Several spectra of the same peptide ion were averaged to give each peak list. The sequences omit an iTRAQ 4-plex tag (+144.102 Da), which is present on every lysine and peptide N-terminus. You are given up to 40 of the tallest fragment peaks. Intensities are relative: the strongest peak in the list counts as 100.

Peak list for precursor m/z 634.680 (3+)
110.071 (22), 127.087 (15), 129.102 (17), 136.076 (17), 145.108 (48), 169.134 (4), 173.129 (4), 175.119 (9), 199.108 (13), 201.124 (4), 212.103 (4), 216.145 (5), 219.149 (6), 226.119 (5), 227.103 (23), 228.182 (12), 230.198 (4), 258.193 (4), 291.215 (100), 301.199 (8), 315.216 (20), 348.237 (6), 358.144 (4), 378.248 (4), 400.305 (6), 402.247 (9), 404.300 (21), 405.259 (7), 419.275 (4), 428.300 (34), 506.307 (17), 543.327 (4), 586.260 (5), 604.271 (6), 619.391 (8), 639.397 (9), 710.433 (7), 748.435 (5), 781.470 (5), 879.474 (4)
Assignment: AVLPGGAAPEM(ox)ELSQK - 98%
Mods: oxidation on M11
Chemical formula: C77[13C]6H140N20[15N]2O26S
Monoisotopic mass: 1901.0172 Da
Bond coverage: 11 of 15
Order taken from the database: P4-G6, P9-M11
Assignments: 291.215 [y1], 145.108 [cleaved tag], 428.300 [b3], 227.103 [int(PE)], 315.216 [b2], 506.307 [y3], 199.108 [int(PE-CO)], 402.247 [y2-NH3], 639.397 [b6], 619.391 [y4], 710.433 [b7], 400.305 [a3], 216.145 [b1], 781.470 [b8], 748.435 [y5], 173.129 [int(LS-CO)], 419.275 [y2], 212.103 [int(PGG)], 201.124 [int(LS)]

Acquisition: Taxon: Plasmodium falciparum. Fragmentation mode: HCD.